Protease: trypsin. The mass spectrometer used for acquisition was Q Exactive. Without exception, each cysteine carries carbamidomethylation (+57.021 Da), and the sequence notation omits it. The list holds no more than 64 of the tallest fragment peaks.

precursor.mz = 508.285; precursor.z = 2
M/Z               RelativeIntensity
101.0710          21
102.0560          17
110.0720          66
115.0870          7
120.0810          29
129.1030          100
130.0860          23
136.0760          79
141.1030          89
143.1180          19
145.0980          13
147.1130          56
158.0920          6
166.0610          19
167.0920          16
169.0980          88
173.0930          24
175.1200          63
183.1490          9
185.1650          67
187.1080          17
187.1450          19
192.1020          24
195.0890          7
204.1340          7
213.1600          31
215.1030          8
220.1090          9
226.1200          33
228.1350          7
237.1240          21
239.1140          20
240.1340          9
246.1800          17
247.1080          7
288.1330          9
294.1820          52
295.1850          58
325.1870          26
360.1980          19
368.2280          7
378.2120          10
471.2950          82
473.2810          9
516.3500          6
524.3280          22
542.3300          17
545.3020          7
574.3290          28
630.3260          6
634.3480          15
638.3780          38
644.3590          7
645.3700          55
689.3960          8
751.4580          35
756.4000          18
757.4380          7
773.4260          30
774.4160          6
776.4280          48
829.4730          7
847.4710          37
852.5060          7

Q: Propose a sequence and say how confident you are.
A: APASFAPQVK
Assignment confidence: firm
Lower-ranked matches: nothing close

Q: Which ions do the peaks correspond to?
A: imm Q 101.0710; imm F 120.0810; y1-18 129.1030; y1-17 130.0860; a2 141.1030; y1 147.1130; b2 169.0980; b3 240.1340; y2 246.1800; int(PQV) 325.1870; y4 471.2950; y5 542.3300; y6 689.3960; y7 776.4280; y8-18 829.4730; y8 847.4710